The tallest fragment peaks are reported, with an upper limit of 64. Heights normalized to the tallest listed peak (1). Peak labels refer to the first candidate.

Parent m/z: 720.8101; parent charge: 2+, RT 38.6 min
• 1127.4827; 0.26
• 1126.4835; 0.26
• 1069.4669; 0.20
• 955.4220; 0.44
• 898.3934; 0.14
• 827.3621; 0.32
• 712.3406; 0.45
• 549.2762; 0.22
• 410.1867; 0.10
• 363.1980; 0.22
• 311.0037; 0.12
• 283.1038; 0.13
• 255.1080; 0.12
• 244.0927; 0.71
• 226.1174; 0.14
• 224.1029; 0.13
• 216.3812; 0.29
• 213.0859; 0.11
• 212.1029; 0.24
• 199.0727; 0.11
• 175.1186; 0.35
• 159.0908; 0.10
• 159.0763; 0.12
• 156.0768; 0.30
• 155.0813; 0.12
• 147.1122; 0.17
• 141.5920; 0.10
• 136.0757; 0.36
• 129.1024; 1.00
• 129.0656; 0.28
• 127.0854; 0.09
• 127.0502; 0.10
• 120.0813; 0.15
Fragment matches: y1 175.1186, y3 363.1980, y4 549.2762, y5 712.3406, y6 827.3621, y7 898.3934, y8 955.4220, y9 1069.4669, y10 1126.4835, b2 129.0656, b3 244.0927, Y immonium 136.0757, W immonium 159.0908, y10 isotope 1127.4827
First choice: AGDAGNGADYWTSR
Certainty: 99%
PTMs: none; Mass error: -0.6 ppm; Intensity explained: 54%; Bonds covered: 11 of 13; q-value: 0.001; Measured neutral mass: 1439.606 Da; Residues whose order the peaks leave open: A1-G2, T12-S13

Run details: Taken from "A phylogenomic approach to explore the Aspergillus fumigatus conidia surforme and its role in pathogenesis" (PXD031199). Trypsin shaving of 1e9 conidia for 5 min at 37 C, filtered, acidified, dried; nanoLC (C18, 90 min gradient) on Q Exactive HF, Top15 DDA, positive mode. Proteolysis was carried out with trypsin. Instrument | Q Exactive HF.